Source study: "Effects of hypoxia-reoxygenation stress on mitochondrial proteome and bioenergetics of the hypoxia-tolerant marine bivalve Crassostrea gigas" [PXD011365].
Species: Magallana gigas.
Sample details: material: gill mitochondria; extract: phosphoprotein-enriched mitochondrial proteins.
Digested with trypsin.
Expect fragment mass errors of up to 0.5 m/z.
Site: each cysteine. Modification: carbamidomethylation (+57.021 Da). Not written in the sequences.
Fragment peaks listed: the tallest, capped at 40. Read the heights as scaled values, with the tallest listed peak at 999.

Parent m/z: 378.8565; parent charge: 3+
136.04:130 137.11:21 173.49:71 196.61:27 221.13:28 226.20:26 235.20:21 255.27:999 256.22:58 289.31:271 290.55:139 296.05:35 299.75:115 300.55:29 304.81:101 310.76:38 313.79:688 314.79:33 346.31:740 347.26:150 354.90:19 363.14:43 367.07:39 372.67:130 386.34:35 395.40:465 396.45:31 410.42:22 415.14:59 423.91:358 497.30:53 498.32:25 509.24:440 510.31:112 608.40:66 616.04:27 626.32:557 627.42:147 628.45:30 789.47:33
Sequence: DGKPVEYGGGR, probability 99%
Modifications: none | Chemical formula: C48H75N15O17 | Theoretical neutral mass: 1133.5465 Da | Precursor mass error: +1.0 ppm | Matched intensity: 79% | Backbone bonds with an ion: 4 of 10 | Measured neutral mass: 1133.548 Da | Order taken from the database: D1-V5, G9-R11
Annotated peaks:
136.04 130 imm(Y)
137.11 21 ?
173.49 71 ?
196.61 27 ?
221.13 28 ?
226.20 26 ?
235.20 21 ?
255.27 999 y5++
256.22 58 ?
289.31 271 y3
290.55 139 ?
296.05 35 ?
299.75 115 ?
300.55 29 ?
304.81 101 b6-H2O++
310.76 38 ?
313.79 688 b6++
314.79 33 ?
346.31 740 y4
347.26 150 ?
354.90 19 ?
363.14 43 ?
367.07 39 ?
372.67 130 ?
386.34 35 ?
395.40 465 b7++
396.45 31 ?
410.42 22 ?
415.14 59 ?
423.91 358 b8++
497.30 53 b5
498.32 25 ?
509.24 440 y5
510.31 112 ?
608.40 66 b6-H2O
616.04 27 ?
626.32 557 b6
627.42 147 b6 13C
628.45 30 ?
789.47 33 b7